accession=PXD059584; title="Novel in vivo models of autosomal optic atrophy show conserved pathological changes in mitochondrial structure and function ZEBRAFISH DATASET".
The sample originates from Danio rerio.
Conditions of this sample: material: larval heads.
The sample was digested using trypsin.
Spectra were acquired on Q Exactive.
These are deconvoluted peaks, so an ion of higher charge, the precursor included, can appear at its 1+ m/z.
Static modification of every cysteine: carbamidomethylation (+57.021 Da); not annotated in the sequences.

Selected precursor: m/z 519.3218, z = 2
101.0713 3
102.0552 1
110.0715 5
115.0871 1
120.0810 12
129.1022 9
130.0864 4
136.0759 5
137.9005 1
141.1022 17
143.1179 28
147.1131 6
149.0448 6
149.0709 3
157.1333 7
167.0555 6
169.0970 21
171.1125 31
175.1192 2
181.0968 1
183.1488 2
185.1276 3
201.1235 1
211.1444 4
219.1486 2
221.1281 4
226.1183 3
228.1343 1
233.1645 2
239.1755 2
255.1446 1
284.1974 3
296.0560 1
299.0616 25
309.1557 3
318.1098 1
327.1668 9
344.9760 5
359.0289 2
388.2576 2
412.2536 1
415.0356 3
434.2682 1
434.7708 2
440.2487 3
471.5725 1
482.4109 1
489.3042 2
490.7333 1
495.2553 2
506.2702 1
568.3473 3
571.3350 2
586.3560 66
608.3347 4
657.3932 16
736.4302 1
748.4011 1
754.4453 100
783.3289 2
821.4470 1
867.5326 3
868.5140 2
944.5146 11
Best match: GILPAPTQLK
Conf.: 0.99
Alternatives: none in contention
Calculated mass: 1036.6281 Da; Precursor mass error: +0.9 ppm; Bonds covered: 7 of 9; Taxon: Danio rerio
Labelled peaks: imm Q = 101.0713; y1-H2O = 129.1022; y1-NH3 = 130.0864; int. PA-CO = 141.1022; a2 = 143.1179; y1 = 147.1131; int. PA = 169.0970; b2 = 171.1125; int. LP-CO = 183.1488; int. LP = 211.1444; b3 = 284.1974; int. PTQ-H2O = 309.1557; int. PTQ = 327.1668; y3 = 388.2576; y8++ = 434.2682; int. PTQL = 440.2487; y4 = 489.3042; int. PAPTQ = 495.2553; y5-H2O = 568.3473; y5 = 586.3560; y6 = 657.3932; y7-H2O = 736.4302; y7 = 754.4453; y8 = 867.5326